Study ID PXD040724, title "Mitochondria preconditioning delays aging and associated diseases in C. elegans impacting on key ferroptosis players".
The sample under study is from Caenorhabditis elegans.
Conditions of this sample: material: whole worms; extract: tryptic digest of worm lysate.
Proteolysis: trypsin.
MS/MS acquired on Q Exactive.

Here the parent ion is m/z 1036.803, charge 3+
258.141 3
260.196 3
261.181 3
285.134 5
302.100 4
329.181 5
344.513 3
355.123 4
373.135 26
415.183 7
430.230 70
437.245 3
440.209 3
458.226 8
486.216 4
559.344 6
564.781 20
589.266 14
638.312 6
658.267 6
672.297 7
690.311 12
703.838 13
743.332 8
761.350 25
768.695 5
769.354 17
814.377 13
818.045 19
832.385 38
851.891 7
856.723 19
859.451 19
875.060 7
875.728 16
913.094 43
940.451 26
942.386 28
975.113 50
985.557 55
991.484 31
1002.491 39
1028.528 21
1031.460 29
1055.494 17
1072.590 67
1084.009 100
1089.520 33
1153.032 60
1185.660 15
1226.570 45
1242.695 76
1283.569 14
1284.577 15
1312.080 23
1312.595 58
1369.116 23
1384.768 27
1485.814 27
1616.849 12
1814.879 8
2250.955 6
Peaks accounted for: 1084.009 [y19++] | 430.230 [y7++] | 942.386 [b9] | 373.135 [b4] | 940.451 [y16++] | 1312.080 [y23++] | 564.781 [y10++] | 859.451 [y7] | 1055.494 [y18++] | 1283.569 [y22++] | 703.838 [y12++] | 415.183 [internal-DADL] | 638.312 [y11++] | 658.267 [b7] | 302.100 [internal-DAD] | 486.216 [b5] | 355.123 [b4-H2O]
Rank 1: ADADLGDFHGETPYNVMFGPDIC[+57.0215]GPTRR
Estimated confidence: 90%
PTMs: carbamidomethylation on C23 | Matched intensity: 28% | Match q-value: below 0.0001 | Organism: Caenorhabditis elegans | Neutral mass: 3107.387 Da
Another precursor seems to contribute: AKEEMTAAGLSPESIEGILK (2+, m/z 1037.54): 260.196 [y2] | 329.181 [b3] | 458.226 [b4] | 559.344 [y5] | 589.266 [b5] | 690.311 [b6] | 761.350 [b7] | 832.385 [b8] | 985.557 [y9] | 1002.491 [b10] | 1072.590 [y10] | 1089.520 [b11] | 1242.695 [y12] | 1384.768 [y14] | 1485.814 [y15] | 1616.849 [y16] | 1814.879 [b18]